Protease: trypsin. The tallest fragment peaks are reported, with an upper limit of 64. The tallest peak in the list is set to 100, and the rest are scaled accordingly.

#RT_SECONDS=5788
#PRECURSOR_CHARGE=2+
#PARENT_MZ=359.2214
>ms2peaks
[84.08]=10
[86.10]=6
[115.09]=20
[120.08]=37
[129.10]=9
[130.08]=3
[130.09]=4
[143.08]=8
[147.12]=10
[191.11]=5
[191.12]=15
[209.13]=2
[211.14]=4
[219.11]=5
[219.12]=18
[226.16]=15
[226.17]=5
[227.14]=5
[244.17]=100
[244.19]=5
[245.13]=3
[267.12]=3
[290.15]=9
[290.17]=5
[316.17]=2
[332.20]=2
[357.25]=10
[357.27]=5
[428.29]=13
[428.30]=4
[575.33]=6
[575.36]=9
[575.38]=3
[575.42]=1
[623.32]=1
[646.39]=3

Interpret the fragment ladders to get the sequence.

The 2+ precursor at m/z 359.2214 corresponds to a neutral mass of 716.428 Da.

Start at 19.018 (water plus a proton) and follow the y series from the C-terminus:
y1 147.12: +128.10 = K
y2 244.17: +97.05 = P
y3 357.25: +113.08 = L/I
y4 428.29: +71.04 = A
y5 575.36: +147.07 = F
y6 646.39: +71.03 = A
Between the last y ion and the whole peptide (MH+): 71.05 = A

b ions: N-terminus first, starting mass one proton (1.007):
b2 143.08: +142.07 = a mass that would fit A + A
b3 290.15: +147.07 = F

The spectrum matches AAFALPK, whose calculated mass is 716.422 Da. The mass differences alone cannot distinguish L from I.

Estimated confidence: 99%
Ions assigned:
y1-18: 129.10
y1-17: 130.09
b2: 143.08
y1: 147.12
internal LP: 211.14
internal AF: 219.12
y2-18: 226.16
y2-17: 227.14
y2: 244.17
b3: 290.15
internal FAL: 332.20
y3: 357.25
y4: 428.29
y5: 575.36
y6: 646.39